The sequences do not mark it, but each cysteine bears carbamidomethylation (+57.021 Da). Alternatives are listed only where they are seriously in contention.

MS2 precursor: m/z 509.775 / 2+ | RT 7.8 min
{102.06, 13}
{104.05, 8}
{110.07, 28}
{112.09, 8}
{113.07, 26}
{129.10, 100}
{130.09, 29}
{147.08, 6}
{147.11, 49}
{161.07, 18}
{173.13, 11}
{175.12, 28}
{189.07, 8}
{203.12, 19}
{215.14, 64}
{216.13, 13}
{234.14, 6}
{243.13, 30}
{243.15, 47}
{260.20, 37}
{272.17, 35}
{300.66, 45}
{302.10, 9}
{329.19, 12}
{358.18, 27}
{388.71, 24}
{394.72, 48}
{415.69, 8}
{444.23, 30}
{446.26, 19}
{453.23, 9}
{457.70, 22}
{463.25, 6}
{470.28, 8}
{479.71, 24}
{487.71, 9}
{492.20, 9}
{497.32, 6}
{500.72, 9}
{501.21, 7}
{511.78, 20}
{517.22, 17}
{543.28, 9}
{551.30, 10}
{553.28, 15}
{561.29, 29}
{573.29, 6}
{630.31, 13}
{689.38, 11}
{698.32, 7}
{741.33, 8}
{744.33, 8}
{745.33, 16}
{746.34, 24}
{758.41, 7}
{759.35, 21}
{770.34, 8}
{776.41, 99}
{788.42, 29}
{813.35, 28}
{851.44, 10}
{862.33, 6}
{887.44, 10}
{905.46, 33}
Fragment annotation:
147.11: y1
260.20: y2
446.26: y4
561.29: y5
689.38: y6
776.41: y7
388.71: y7 2+
905.46: y8
453.23: y8 2+
243.13: b2
573.29: b5
630.31: b6
759.35: b7
129.10: y1-H2O
130.09: y1-NH3
543.28: y5-H2O
887.44: y8-H2O
444.23: y8-H2O 2+
741.33: b7-H2O
215.14: a2
302.10: int. DGE
102.06: imm E
Potential peptides: {"LESKDGEIK": "99%"}
Monoisotopic mass: 1017.5342 Da; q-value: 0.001; Protein: Delta-sarcoglycan (SGCD, Q92629); Protein positions: 226-234; Order not fixed by the main ion series: none

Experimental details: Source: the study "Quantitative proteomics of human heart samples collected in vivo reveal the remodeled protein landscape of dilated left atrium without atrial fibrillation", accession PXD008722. This one is from Homo sapiens. Experimental condition: material: right atrium biopsy; clinical group: mitral valve regurgitation; fraction: 4. Digested with trypsin. Instrument used: Q Exactive. Fragmentation used: HCD.